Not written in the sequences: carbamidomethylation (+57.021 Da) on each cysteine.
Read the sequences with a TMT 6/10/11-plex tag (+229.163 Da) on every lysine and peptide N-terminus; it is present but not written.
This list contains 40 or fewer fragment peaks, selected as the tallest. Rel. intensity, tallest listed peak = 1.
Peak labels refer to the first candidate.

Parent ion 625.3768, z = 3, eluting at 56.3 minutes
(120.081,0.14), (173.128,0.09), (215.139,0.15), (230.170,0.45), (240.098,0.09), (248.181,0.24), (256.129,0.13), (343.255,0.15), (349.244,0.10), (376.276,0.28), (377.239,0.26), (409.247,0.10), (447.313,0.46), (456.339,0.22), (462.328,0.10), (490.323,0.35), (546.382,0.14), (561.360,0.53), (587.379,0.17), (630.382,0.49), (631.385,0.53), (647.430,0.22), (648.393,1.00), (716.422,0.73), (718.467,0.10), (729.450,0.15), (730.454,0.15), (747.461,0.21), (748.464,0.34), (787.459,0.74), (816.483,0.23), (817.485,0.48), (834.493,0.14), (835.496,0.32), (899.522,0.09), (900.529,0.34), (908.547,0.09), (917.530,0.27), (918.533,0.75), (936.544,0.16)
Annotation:
230.170: cleaved tag
343.255: b1
376.276: y1
447.313: y2
456.339: b2
546.382: y3
587.379: b3
647.430: y4
716.422: b4
718.467: y5
787.459: b5
Best candidate: IIMEAIQQATVAK, 99%
Protein match: Polyribonucleotide nucleotidyltransferase 1, mitochondrial (Pnpt1, G3V6G7)
Species: Rattus norvegicus
Residues whose order the peaks leave open: I6-Q8

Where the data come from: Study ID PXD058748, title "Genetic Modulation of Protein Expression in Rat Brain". Species: Rattus norvegicus. Conditions of this sample: material: whole brain. Enzyme: trypsin. Fragmentation was carried out by HCD, with Orbitrap Fusion as the instrument.